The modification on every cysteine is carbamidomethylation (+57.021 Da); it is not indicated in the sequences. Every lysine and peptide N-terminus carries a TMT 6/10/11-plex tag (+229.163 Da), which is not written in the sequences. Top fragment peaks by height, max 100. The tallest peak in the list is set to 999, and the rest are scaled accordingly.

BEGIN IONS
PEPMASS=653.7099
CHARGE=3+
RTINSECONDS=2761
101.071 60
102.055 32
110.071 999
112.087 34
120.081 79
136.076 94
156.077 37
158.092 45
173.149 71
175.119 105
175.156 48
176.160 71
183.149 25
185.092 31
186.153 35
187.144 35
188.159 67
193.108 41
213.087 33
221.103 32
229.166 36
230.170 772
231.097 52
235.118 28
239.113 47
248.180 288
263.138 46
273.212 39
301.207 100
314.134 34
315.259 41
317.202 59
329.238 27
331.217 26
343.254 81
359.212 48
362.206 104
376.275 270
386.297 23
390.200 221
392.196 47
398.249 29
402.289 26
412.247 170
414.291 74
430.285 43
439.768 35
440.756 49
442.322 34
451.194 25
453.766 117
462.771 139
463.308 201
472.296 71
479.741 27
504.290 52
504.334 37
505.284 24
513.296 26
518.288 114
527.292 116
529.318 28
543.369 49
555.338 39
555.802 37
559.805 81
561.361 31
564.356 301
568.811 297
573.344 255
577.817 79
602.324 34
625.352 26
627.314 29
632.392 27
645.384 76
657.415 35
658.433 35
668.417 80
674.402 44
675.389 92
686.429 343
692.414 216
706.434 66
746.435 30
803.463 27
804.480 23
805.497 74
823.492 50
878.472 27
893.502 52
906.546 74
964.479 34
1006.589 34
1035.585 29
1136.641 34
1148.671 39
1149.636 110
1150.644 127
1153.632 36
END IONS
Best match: EITIHTETIQTSK
P(correct): 0.99
Monoisotopic mass: 1958.1090 Da
Precursor mass error: -0.6 ppm
Share of listed intensity explained: 56%
Bonds covered: 12 of 12
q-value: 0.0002
Taxon: Oreochromis niloticus
Measured neutral mass: 1958.108 Da
Order not shown by the fragments: none
Peak identities:
* 101.071 = imm Q
* 102.055 = imm E
* 110.071 = imm H
* 213.087 = internal TE-H2O
* 221.103 = internal HT-H2O
* 230.170 = cleaved tag
* 231.097 = internal TE
* 239.113 = internal HT
* 331.217 = a1
* 359.212 = b1
* 376.275 = y1
* 412.247 = b5++
* 453.766 = b6-H2O++
* 462.771 = b6++
* 463.308 = y2
* 472.296 = b2
* 527.292 = b7++
* 555.338 = b3-H2O
* 564.356 = y3
* 573.344 = b3
* 577.817 = b8++
* 625.352 = b9-H2O++
* 658.433 = a4
* 668.417 = b4-H2O
* 674.402 = y4-H2O
* 675.389 = y4-NH3
* 686.429 = b4
* 692.414 = y4
* 805.497 = y5
* 823.492 = b5
* 906.546 = y6
* 1035.585 = y7
* 1136.641 = y8

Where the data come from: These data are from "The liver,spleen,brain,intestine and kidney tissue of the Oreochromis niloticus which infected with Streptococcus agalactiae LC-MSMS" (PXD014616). This one is from Oreochromis niloticus niloticus. The sample: fraction: 10. Proteins were cut into peptides with trypsin. Fragment spectra were generated by HCD and measured on Q Exactive.